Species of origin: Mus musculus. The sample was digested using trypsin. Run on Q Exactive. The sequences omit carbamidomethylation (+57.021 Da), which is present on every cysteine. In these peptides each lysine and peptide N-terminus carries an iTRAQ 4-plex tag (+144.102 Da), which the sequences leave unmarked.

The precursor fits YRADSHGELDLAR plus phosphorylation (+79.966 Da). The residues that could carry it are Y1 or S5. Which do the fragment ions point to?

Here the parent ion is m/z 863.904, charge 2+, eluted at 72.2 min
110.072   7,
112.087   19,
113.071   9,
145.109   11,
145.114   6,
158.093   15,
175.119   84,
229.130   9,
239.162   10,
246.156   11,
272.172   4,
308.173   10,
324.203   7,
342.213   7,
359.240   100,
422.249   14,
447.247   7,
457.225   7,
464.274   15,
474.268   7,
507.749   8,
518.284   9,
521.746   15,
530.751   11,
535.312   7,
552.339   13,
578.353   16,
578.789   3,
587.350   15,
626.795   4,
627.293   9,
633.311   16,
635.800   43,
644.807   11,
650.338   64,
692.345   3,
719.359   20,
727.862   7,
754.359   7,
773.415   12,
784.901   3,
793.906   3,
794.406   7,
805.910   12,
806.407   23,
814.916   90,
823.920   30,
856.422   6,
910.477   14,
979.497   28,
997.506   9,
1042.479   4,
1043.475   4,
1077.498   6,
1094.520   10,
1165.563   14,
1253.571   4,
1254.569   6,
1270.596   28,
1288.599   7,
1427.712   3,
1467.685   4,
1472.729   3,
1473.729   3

S5 is the modified position, so the peptide reads YRADS(ph)HGELDLAR. What is seen for b1 at 308.173, b2 at 464.274 and b4 at 650.338 fits S5 and does not fit Y1.

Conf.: 99%
What each peak is: 175.119: y1, 246.156: y2, 359.240: y3, 474.268: y4, 587.350: y5, 773.415: y7, 910.477: y8, 308.173: b1, 464.274: b2, 535.312: b3, 650.338: b4, 158.093: y1-NH3, 229.130: y2-NH3, 342.213: y3-NH3, 979.497: y9-H3PO4, 1094.520: y10-H3PO4, 1165.563: y11-H3PO4, 447.247: b2-NH3, 518.284: b3-NH3, 633.311: b4-NH3, 719.359: b5-H3PO4, 856.422: b6-H3PO4, 457.225: b7-H3PO4^2, 1042.479: b8-H3PO4, 521.746: b8-H3PO4^2, 1270.596: b10-H3PO4, 635.800: b10-H3PO4^2, 692.345: b11-H3PO4^2, 727.862: b12-H3PO4^2, 814.916: p-H3PO4^2, 110.072: Imm-H, 112.087: Imm-R-NH3, 145.109: tag ion, 1043.475: b8-H3PO4 13C